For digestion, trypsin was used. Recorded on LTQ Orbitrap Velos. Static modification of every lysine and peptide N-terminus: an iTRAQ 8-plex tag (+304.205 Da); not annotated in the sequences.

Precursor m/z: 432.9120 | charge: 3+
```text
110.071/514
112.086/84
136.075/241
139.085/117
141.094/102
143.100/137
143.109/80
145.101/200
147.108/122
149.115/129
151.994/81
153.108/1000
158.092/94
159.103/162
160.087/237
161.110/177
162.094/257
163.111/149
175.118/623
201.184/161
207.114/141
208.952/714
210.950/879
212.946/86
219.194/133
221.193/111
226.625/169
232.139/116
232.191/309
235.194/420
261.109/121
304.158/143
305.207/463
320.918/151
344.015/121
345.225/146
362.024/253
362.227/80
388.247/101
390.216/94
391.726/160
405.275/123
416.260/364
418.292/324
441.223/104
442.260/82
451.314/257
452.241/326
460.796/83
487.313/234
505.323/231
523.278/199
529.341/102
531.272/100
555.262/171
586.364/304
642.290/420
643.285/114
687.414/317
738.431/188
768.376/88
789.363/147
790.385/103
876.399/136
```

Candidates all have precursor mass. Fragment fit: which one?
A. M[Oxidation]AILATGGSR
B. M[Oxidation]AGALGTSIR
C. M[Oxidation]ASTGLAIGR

C
Matching b and y ions: 4 for A, 3 for B and 10 for C.

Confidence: 0.99
Peak assignments: R-NH3 immonium at 112.086 | y1-NH3+ at 158.092 | y1+ at 175.118 | y2+ at 232.139 | y3+ at 345.225 | y4+ at 416.260 | b1+ at 452.241 | b2+ at 523.278 | y5+ at 529.341 | y6+ at 586.364 | y7+ at 687.414 | b5+ at 768.376